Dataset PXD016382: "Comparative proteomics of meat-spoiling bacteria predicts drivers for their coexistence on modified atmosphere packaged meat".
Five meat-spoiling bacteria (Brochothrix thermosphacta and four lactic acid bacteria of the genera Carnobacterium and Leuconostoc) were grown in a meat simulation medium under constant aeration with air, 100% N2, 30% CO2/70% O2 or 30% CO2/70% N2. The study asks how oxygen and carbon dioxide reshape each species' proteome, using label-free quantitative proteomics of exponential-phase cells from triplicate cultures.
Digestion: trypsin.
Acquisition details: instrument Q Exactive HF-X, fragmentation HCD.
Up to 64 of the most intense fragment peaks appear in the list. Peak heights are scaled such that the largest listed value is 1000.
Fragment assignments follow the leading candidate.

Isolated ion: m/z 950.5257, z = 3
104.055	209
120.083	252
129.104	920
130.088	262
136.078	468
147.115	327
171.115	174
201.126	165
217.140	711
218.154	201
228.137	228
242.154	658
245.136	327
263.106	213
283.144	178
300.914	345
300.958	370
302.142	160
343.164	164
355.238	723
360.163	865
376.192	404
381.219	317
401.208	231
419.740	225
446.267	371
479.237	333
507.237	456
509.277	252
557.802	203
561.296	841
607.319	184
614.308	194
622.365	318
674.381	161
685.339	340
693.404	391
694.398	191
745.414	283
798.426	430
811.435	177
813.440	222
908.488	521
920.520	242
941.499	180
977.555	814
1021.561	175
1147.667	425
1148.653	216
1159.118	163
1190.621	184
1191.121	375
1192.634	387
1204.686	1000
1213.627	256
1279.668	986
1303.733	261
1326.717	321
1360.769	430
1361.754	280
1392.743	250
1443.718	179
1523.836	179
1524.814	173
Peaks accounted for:
ion	m/z
y_1-18	129.10
y_1-17	130.09
imm Y	136.08
y_1	147.12
y_2-17	201.13
y_2	218.15
int GGL	228.14
int PGQ	283.14
b_3	302.14
y_3	381.22
b_4	401.21
y_4	509.28
b_11^2+	607.32
y_5	622.37
int PGQW(diox)LA	685.34
y_6	693.40
b_8	811.44
y_8	920.52
y_9	977.56
y_11	1147.67
y_12	1204.69
b_11	1213.63
y_13	1303.73
b_12	1326.72
y_14	1360.77
y_15	1523.84
Putative peptide: VSDVKPGQW(diox)LAIYGVGGLGNLALQYAK
Probability correct: 0.75
Observed mass: 2848.555 Da